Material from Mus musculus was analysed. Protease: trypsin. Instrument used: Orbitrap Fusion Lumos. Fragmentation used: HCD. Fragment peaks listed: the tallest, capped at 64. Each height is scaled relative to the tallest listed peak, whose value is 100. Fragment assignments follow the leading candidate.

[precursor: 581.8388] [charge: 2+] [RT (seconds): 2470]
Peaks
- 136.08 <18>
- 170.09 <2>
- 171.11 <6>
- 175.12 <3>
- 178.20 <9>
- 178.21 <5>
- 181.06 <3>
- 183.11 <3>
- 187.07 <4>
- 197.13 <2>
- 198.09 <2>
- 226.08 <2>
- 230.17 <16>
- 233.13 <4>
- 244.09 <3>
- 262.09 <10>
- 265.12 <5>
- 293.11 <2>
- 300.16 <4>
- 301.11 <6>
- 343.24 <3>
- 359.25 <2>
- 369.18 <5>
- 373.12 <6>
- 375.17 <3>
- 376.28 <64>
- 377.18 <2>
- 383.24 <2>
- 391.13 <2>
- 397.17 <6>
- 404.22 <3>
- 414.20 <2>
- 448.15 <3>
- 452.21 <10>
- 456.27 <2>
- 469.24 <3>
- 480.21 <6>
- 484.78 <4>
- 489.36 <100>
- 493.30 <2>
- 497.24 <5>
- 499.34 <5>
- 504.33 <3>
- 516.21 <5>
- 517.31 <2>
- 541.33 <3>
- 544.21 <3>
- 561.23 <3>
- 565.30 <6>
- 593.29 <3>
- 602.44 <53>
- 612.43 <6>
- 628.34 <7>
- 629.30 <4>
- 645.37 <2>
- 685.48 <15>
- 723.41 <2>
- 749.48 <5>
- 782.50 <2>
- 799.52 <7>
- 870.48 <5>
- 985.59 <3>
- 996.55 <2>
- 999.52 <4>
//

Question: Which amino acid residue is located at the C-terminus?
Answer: Lysine [K].

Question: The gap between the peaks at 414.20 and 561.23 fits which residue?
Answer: The spacing of 147.03 matches methionine (M) with oxidation, whose residue mass is 147.04.

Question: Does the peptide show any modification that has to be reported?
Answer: Yes, the peptide has oxidation on M5 and a TMT 6/10/11-plex tag on K8.

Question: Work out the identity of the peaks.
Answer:
376.28 y1 +K[+229.1629]
489.36 y2 +L
602.44 y3 +I
749.48 y4 +M[+15.9949]
171.11 b2 +LG
300.16 b3 +E
414.20 b4 +N
561.23 b5 +M[+15.9949]
359.25 y1-17
685.48 y4-64
799.52 y5-64
985.59 y7-64
397.17 b4-17
497.24 b5-64
544.21 b5-17
187.07 internal GE
226.08 internal EN-18
244.09 internal EN
262.09 internal NM[+15.9949]
301.11 internal GEN
373.12 internal ENM[+15.9949]-18
375.17 internal NM[+15.9949]I
391.13 internal ENM[+15.9949]
448.15 internal GENM[+15.9949]
230.17 tag ion

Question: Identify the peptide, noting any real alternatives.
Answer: LGENM[+15.9949]ILK[+229.1629]
Confidence in the match: 0.99

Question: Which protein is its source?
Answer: Elongation factor Ts, mitochondrial (Tsfm, Q9CZR8), residues 192 to 199.

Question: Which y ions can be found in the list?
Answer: y1, y2, y3 and y4.